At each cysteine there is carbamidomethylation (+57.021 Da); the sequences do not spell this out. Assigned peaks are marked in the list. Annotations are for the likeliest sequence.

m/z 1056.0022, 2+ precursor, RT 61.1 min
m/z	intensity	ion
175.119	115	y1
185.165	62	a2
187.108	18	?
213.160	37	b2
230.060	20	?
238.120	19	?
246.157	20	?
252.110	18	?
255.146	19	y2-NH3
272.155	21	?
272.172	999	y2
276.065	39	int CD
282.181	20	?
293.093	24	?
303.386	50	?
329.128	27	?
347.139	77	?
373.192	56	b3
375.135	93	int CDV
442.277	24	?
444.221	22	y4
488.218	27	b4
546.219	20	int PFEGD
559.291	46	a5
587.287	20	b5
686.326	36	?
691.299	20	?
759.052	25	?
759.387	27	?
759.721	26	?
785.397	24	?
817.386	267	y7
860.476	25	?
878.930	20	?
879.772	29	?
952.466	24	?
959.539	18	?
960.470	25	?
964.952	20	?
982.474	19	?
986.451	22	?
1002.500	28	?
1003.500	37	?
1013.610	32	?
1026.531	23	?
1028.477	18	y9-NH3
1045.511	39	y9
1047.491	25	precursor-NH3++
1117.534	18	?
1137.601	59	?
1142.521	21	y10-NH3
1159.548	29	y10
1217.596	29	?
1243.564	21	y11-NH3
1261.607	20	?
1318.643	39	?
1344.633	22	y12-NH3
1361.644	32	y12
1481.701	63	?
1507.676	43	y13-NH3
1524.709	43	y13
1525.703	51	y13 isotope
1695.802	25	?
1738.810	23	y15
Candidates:
1. VICDVYTTNGK(+43.01)PFEGDPR, 0.90
Modified residues: carbamylation on K11
Monoisotopic mass: 2109.9790 Da
Precursor error: +5.2 ppm
Explained intensity: 67%
Bond coverage: 11 of 17
From protein: Glutamine synthetase (glnA, O59648)
Taxon: Methanococcus maripaludis
Neutral mass: 2109.990 Da

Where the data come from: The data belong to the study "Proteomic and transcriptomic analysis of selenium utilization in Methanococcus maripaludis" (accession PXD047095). organism=Methanococcus maripaludis. Recorded for this sample: strain: JJ (DSM 2067); genome: CP026606; material: cells; medium: McSe medium. The enzyme used for digestion was trypsin. Instrument: Q Exactive (fragmentation by HCD).